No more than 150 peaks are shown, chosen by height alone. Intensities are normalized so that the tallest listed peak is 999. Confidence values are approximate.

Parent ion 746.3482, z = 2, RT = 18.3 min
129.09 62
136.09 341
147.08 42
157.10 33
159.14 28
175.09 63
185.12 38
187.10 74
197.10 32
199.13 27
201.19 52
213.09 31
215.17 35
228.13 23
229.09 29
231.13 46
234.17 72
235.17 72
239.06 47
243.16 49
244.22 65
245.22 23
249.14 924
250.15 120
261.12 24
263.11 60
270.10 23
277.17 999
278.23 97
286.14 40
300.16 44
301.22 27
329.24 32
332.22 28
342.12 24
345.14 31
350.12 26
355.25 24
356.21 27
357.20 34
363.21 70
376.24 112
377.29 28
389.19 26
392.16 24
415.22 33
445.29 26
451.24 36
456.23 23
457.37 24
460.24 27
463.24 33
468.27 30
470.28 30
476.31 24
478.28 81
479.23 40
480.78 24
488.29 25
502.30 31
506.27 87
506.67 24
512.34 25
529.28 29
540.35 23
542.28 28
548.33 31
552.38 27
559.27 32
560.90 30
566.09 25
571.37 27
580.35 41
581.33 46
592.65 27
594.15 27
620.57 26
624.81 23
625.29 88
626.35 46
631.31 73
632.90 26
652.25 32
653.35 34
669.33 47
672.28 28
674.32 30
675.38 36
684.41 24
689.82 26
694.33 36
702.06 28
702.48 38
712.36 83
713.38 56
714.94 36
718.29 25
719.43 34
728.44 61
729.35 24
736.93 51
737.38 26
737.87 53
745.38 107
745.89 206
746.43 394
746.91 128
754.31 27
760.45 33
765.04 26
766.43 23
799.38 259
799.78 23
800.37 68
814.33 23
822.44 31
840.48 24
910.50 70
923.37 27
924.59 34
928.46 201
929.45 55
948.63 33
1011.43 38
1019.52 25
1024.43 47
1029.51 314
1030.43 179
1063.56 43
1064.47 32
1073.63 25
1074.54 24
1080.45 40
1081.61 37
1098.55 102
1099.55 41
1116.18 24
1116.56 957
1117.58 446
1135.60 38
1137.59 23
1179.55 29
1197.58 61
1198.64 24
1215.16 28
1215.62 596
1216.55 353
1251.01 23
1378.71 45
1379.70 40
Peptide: LYVSTESSFDESK - secure
Modifications: none
Formula: C65H98N14O26
Precursor mass error: +2.8 ppm
Matched intensity: 58%
Bond coverage: 12 of 12
From protein: Hydroxymethylglutaryl-CoA synthase (Nmar_0828, A9A5L3)
Taxon: Nitrosopumilus maritimus
Observed mass: 1490.682 Da
Labelled peaks:
| m/z | ion |
|---|---|
| 147.08 | y1 |
| 234.17 | y2 |
| 363.21 | y3 |
| 478.28 | y4 |
| 625.29 | y5 |
| 712.36 | y6 |
| 799.38 | y7 |
| 928.46 | y8 |
| 1029.51 | y9 |
| 1116.56 | y10 |
| 1215.62 | y11 |
| 1378.71 | y12 |
| 277.17 | b2 |
| 376.24 | b3 |
| 463.24 | b4 |
| 460.24 | y4-H2O |
| 694.33 | y6-H2O |
| 1011.43 | y9-H2O |
| 506.27 | y9-H2O++ |
| 1098.55 | y10-H2O |
| 1197.58 | y11-H2O |
| 445.29 | b4-H2O |
| 675.38 | b6-H2O |
| 249.14 | a2 |
| 136.09 | Imm-Y |
| 377.29 | b3 iso1 |
| 626.35 | y5 iso1 |
| 929.45 | y8 iso1 |
| 1030.43 | y9 iso1 |
| 1117.58 | y10 iso1 |
| 1216.55 | y11 iso1 |
| 1379.70 | y12 iso1 |

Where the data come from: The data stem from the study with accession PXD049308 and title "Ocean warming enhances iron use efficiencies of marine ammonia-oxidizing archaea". The sample material stems from Nitrosopumilus maritimus SCM1. Sample details: strain: SCM1; material: whole cells; medium: trace metal clean medium with 1 mM ammonia. The digestion used trypsin. Instrument = Orbitrap Fusion. MS2 resolution: low (0.5 m/z tolerance).